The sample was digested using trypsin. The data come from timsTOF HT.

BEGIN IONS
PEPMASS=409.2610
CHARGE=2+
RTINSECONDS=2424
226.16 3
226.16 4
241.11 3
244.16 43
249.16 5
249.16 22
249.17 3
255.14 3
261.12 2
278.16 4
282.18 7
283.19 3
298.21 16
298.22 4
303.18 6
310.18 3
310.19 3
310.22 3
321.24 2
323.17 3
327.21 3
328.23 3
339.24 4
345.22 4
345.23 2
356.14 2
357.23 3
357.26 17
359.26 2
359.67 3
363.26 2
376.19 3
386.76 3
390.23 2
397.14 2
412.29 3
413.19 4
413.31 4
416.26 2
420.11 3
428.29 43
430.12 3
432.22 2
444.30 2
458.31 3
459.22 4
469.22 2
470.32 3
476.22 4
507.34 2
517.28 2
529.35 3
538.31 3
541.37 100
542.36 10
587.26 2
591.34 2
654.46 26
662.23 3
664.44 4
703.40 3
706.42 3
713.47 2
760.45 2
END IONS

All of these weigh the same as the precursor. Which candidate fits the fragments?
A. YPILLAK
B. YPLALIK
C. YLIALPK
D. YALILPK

C, YLIALPK. In terms of matched b and y ions, the counts are 1 for A, 1 for B, 6 for C and 3 for D.

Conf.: 99%
Ion assignments: 226.16 y2-H2O | 244.16 y2 | 249.16 a2 | 282.18 internal ALP | 298.21 internal LIA | 339.24 y3-H2O | 357.26 y3 | 390.23 b3 | 428.29 y4 | 541.37 y5 | 654.46 y6